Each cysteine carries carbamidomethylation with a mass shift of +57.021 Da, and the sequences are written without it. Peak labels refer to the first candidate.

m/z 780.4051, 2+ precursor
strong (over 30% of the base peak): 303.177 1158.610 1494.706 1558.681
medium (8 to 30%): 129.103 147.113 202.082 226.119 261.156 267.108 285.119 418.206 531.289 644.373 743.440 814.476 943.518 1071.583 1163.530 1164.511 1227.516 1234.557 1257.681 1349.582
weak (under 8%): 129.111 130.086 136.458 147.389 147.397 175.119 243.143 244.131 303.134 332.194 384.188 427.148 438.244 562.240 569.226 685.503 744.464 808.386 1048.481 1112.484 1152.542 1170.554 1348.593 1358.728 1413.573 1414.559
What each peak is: y10 = 1158.61 | y2 = 303.18 | y7 = 814.48 | b3-H2O = 285.12 | y8 = 943.52 | y11 = 1257.68 | y9 = 1071.58 | y5 = 644.37 | y6 = 743.44 | b2 = 202.08 | y4 = 531.29 | y3 = 418.21 | b4-H2O = 384.19 | y1 = 175.12 | y12 = 1358.73
Putative IDs:
* NSTVSQEAVIIDQR (secure)
Theoretical neutral mass: 1558.7951 Da; Mass error: +0.4 ppm; Share of listed intensity explained: 51%; Cleavages seen: 12 of 13; Measured neutral mass: 1558.796 Da; Order taken from the database: N1-S2

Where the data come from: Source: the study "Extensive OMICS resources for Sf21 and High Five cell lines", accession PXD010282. The study's record names Spodoptera frugiperda and Trichoplusia ni. The sample: strain: High Five; material: cells; extract: tryptic peptides, high pH reversed-phase prefractionated; method: MaxQuant Andromeda peak list, HCD FTMS. Protease for the digest: trypsin. The peak lists were processed by MaxQuant, which moves fragments of known charge to their 1+ m/z.